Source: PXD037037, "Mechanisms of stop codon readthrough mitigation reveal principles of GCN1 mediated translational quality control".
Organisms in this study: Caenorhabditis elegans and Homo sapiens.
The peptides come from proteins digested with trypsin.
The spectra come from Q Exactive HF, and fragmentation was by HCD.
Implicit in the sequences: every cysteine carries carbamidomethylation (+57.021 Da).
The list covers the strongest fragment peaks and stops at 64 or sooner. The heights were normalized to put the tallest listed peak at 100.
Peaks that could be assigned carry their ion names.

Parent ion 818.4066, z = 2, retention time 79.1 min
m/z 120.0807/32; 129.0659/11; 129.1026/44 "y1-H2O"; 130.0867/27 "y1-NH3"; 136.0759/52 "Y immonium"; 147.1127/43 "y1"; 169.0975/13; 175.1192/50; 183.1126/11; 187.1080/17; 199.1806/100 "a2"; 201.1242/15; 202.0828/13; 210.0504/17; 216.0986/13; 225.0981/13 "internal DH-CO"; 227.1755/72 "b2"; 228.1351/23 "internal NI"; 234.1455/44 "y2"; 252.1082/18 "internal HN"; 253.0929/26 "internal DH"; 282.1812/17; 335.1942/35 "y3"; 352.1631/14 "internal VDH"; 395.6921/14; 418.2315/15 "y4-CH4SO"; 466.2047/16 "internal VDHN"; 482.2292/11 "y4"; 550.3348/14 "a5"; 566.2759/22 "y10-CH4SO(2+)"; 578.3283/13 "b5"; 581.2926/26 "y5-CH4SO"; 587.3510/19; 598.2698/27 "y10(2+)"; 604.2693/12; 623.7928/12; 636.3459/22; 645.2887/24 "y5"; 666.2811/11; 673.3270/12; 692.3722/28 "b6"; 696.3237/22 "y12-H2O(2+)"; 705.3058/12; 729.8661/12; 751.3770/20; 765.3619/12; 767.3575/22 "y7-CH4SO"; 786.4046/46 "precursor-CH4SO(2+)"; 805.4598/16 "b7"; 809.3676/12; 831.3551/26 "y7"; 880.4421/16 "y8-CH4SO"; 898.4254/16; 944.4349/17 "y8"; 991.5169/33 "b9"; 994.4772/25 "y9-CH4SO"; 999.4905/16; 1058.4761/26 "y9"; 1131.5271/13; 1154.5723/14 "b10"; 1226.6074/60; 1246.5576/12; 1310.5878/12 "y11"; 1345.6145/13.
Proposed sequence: LIVDHNIADYM[Oxidation]TSK (0.99)
Mods: oxidation on M11 | Formula: C71H114N18O24S | Cleavages seen: 11 of 13 | Species: Caenorhabditis elegans | Measured neutral mass: 1634.799 Da